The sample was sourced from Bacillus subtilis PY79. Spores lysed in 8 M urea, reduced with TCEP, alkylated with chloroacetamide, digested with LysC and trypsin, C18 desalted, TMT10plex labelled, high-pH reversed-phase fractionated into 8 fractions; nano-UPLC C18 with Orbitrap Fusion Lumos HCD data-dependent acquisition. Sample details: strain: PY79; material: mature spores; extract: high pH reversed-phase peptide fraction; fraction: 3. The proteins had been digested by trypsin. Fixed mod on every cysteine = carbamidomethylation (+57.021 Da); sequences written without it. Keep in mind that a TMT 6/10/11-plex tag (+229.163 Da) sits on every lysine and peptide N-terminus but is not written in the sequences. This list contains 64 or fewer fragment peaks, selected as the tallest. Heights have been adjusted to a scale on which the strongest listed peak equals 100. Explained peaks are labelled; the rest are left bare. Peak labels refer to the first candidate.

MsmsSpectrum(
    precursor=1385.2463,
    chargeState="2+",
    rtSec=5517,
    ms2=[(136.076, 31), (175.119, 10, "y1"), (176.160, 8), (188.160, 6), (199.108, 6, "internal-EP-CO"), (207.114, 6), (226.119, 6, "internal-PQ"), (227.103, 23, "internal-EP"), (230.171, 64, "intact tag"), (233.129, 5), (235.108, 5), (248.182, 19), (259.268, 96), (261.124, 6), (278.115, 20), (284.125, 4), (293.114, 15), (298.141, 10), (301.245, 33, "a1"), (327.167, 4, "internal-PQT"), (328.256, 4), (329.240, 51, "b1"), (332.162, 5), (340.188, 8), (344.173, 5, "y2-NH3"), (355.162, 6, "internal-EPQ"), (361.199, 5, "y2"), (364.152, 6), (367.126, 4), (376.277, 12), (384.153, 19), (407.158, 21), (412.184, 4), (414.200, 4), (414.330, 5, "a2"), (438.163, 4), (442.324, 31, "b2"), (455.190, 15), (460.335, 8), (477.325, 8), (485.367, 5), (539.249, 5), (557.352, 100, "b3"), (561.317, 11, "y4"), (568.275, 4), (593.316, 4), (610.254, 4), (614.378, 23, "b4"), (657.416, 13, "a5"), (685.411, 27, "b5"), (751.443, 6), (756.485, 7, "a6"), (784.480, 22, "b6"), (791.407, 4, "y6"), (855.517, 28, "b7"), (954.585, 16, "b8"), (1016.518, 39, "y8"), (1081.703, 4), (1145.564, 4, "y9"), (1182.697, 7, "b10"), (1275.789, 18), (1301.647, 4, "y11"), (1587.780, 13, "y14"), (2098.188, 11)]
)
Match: VLDGAVAVLDAQSGVEPQTETVWR (0.90)
Modified residues: only the fixed ones; Elemental formula: C119[13C]4H198N31[15N]O40; Intensity explained: 58%; Backbone bonds with an ion: 16 of 23; Species: Bacillus subtilis; Order not shown by the fragments: L9-D10, A11-S13, G14-V15, P17-Q18, T19-E20, T21-V22